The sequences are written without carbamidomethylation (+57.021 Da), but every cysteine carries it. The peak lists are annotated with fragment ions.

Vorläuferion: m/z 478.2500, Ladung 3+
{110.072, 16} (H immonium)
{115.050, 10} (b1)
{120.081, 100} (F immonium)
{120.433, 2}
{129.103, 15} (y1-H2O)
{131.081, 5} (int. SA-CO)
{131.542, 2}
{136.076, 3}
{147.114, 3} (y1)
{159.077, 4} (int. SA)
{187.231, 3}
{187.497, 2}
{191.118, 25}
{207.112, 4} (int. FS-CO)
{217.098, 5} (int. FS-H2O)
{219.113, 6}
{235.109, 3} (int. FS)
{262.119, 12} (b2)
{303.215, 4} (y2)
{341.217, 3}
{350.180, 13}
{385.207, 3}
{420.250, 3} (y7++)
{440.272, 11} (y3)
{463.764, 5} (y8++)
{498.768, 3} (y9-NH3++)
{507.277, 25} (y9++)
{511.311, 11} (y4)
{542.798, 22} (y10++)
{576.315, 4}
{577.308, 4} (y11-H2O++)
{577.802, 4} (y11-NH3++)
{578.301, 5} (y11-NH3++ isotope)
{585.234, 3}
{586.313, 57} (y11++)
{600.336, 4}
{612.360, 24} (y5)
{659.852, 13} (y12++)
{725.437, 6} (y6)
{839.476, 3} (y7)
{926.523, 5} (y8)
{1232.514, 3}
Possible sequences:
- (+43.01)-AFSASSNLTAHRK 99%
Molecular formula: C60H97N21O20
Calculated monoisotopic mass: 1431.7219 Da
Bonds covered: 12 of 12
From protein: Zinc finger protein 317 (ZNF317, Q96PQ6)
Position in protein: 454-466
Neutral mass: 1431.728 Da

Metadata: Sample origin: Homo sapiens. Sample conditions: strain: U2OS; extract: His10-SUMO-2 conjugate purification (denaturing). The protease used was trypsin. For these spectra the fragmentation method was HCD.